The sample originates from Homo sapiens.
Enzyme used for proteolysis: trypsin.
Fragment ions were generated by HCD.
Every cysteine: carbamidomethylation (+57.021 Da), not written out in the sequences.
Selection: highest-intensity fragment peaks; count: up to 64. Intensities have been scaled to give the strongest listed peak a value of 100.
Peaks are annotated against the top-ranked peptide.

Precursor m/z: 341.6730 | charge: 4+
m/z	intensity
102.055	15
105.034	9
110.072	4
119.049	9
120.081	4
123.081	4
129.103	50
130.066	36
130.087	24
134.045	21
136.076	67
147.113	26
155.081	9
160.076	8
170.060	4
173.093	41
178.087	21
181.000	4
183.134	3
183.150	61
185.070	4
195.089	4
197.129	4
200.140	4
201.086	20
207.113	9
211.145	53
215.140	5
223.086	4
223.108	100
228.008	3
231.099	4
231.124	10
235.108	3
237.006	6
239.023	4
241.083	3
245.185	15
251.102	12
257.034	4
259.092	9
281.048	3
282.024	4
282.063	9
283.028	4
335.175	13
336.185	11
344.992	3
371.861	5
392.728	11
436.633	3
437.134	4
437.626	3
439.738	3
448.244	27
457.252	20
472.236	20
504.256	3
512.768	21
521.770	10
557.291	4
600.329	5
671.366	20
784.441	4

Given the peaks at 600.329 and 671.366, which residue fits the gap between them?
Gap of 71.037 observed, consistent with residue mass 71.037 for alanine (A).

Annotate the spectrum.
| m/z | ion |
|---|---|
| 102.055 | immonium E |
| 110.072 | immonium H |
| 129.103 | y1-H2O |
| 130.087 | y1-NH3 |
| 136.076 | immonium Y |
| 147.113 | y1 |
| 173.093 | int(AE-CO) |
| 195.089 | int(HG) |
| 200.140 | int(AK) |
| 201.086 | int(AE) |
| 207.113 | int(YA-CO) |
| 223.108 | a2 |
| 231.099 | int(EE-CO) |
| 235.108 | int(YA) |
| 241.083 | int(EE-H2O) |
| 251.102 | b2 |
| 259.092 | int(EE) |
| 335.175 | y3 |
| 336.185 | y6^2 |
| 371.861 | y10^3 |
| 392.728 | y7^2 |
| 448.244 | y8-H2O^2 |
| 457.252 | y8^2 |
| 472.236 | y4 |
| 512.768 | y9-H2O^2 |
| 521.770 | y9^2 |
| 557.291 | y10^2 |
| 600.329 | y5 |
| 671.366 | y6 |
| 784.441 | y7 |

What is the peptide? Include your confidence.
SYAEELAKHGMK
Conf.: 99%